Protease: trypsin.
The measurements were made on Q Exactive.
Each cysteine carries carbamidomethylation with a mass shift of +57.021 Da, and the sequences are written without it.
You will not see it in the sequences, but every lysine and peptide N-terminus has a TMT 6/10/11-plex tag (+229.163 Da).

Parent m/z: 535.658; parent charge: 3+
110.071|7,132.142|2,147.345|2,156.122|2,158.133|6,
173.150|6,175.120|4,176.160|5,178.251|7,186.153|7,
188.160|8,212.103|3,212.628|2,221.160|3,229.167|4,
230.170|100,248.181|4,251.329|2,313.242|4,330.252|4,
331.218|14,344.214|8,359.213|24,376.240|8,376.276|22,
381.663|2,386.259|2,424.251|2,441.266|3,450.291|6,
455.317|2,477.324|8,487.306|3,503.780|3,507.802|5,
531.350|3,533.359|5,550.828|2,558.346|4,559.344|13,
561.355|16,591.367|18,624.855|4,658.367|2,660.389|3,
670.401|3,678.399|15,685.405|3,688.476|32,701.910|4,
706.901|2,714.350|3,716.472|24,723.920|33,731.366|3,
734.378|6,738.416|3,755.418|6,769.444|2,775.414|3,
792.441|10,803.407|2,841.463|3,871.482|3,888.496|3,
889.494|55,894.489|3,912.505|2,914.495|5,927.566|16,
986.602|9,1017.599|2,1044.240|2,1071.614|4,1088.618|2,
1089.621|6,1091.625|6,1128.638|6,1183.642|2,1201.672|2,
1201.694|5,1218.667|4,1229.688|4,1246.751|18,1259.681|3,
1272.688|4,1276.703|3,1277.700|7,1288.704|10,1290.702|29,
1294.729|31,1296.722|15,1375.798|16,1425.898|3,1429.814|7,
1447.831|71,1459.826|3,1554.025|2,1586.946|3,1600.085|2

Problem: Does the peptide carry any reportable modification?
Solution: No modifications to list.

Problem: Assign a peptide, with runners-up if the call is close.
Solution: EKPNSGGTK (very strong)

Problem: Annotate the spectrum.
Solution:
y1+: 376.28
y2+: 477.32
y4+: 591.37
y5+: 678.40
y6+: 792.44
y7+: 889.49
y8+: 1246.75
b1+: 359.21
b2+: 716.47
b4+: 927.57
b5++: 507.80
b6+: 1071.61
b7+: 1128.64
b8+: 1229.69
y5-H2O+: 660.39
y6-NH3+: 775.41
y7-H2O+: 871.48
a1+: 331.22
a2+: 688.48
a8+: 1201.69
intact tag: 230.17

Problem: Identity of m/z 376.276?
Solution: The identity of the m/z 376.276 peak is y1+: the last residue (K), charge 1+.

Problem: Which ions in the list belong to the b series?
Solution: b1, b2, b4, b5, b6, b7 and b8.